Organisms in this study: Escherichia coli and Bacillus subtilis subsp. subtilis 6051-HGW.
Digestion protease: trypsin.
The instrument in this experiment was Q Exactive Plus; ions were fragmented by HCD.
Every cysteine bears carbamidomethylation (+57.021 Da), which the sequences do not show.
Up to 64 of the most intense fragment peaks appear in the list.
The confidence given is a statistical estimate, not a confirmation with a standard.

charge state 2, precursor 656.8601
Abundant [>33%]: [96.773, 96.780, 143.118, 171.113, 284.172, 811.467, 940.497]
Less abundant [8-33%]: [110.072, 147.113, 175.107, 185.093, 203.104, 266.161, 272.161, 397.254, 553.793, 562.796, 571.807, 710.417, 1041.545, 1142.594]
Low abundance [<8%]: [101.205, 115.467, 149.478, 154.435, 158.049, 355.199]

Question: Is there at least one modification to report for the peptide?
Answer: No reportable modification.

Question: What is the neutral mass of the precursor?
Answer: 1311.706 Da = 2 × (m/z − 1.00728).

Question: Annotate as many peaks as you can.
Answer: 147.113: y1 +K | 284.172: y2 +H | 397.254: y3 +L | 710.417: y6 +AEL | 811.467: y7 +T | 940.497: y8 +E | 1041.545: y9 +T | 1142.594: y10 +T | 571.807: y10^2 | 171.113: b2 +GI | 272.161: b3 +T | 266.161: y2-18 | 562.796: y10-18^2 | 355.199: b4-18 | 143.118: a2 | 175.107: internal TT-28 | 185.093: internal TT-18 | 203.104: internal TT | 110.072: H immonium

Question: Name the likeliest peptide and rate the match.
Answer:
#1 GITTETAELLHK, firm

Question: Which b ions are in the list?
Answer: b2 and b3.

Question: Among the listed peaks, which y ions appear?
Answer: y1, y2, y3, y6, y7, y8, y9 and y10.